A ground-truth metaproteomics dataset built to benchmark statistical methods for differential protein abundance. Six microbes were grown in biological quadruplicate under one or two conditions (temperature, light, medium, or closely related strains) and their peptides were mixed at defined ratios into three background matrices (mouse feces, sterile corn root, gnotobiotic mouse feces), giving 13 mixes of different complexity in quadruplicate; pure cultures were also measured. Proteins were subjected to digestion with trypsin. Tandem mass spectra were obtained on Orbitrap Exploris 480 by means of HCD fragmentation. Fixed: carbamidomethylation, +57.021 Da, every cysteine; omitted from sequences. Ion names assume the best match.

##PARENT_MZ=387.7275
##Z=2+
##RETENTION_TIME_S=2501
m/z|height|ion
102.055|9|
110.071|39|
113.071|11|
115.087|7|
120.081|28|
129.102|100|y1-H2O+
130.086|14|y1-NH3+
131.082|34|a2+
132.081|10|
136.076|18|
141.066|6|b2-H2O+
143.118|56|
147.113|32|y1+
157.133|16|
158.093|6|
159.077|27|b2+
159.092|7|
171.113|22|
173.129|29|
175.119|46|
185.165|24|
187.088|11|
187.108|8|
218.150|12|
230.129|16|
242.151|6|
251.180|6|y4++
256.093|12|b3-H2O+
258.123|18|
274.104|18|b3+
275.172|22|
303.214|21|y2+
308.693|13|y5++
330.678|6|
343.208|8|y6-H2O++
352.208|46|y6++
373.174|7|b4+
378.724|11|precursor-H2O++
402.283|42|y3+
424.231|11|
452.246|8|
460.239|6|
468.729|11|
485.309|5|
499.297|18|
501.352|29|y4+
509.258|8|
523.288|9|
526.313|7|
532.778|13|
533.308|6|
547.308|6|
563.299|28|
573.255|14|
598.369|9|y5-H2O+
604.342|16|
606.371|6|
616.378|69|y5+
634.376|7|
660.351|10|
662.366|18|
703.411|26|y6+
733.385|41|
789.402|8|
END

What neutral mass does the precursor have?
The neutral mass is 773.440 Da, from (m/z − 1.00728) × 2.

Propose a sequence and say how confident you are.
1) ASDVVRK	99%

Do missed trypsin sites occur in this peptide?
Count: 1. Location: after R6.

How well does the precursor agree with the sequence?
+1.2 ppm, based on a calculated m/z of 387.7271.

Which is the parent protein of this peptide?
ATP phosphoribosyltransferase (CHLRE_09g410650v5, A0A2K3DFM2, Chlamydomonas reinhardtii), residues 130 to 136.